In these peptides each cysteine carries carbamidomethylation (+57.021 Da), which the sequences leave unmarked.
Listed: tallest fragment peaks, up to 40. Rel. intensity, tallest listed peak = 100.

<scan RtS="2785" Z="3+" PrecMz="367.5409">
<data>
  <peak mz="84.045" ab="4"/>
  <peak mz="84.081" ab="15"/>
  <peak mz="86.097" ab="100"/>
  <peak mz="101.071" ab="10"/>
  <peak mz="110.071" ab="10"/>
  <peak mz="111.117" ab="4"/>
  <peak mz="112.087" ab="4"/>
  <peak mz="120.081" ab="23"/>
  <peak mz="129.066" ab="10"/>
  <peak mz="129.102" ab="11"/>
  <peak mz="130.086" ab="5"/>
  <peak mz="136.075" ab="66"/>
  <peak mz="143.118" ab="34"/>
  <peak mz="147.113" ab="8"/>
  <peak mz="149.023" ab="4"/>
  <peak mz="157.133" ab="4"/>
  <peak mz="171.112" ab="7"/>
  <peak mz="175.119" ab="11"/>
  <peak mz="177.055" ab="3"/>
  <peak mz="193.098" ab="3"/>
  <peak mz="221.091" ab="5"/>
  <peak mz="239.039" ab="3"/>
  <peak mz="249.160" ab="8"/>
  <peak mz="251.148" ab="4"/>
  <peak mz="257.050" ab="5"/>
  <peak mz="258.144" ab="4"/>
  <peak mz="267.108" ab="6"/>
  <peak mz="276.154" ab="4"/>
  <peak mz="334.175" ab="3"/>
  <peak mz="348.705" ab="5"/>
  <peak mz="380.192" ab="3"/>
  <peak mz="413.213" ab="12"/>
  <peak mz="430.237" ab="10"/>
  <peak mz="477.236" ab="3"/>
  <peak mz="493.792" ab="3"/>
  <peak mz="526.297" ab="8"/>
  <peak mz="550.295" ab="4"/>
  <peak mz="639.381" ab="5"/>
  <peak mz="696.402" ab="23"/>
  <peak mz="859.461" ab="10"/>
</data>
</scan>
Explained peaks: [(147.113, "y1 +K"), (276.154, "y2 +E"), (413.213, "y3 +H"), (526.297, "y4 +L"), (639.381, "y5 +L"), (696.402, "y6 +G"), (348.705, "y6++"), (859.461, "y7 +Y"), (430.237, "y7++"), (129.066, "b2 +AG"), (129.102, "y1-H2O"), (130.086, "y1-NH3"), (258.144, "y2-H2O"), (101.071, "a2"), (143.118, "GL-CO internal"), (171.112, "GL internal"), (193.098, "YG-CO internal"), (221.091, "YG internal"), (251.148, "LH internal"), (267.108, "HE internal"), (334.175, "GLY internal"), (380.192, "LHE internal"), (84.045, "immonium E-H2O"), (84.081, "immonium K-NH3"), (86.097, "immonium L/I"), (110.071, "immonium H"), (136.075, "immonium Y")]
Call: AGLYGLLHEK
Confidence: firm, 99%
Alternatives: n/a
Chemical formula: C51H81N13O14
Monoisotopic mass: 1099.6026 Da
Backbone bonds with an ion: 8 of 9
Order not fixed by the main ion series: A1-G2

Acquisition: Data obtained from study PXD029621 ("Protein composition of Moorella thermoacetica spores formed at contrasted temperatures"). Species of origin: Moorella thermoacetica ATCC 39073. Sample conditions: strain: ATCC 39073; material: spores; treatment: sporulation at 55 °C; medium: meat liver agar; extract: total spore protein extract. The proteins were cleaved with trypsin. How were the spectra acquired? On Exactive Plus, using HCD.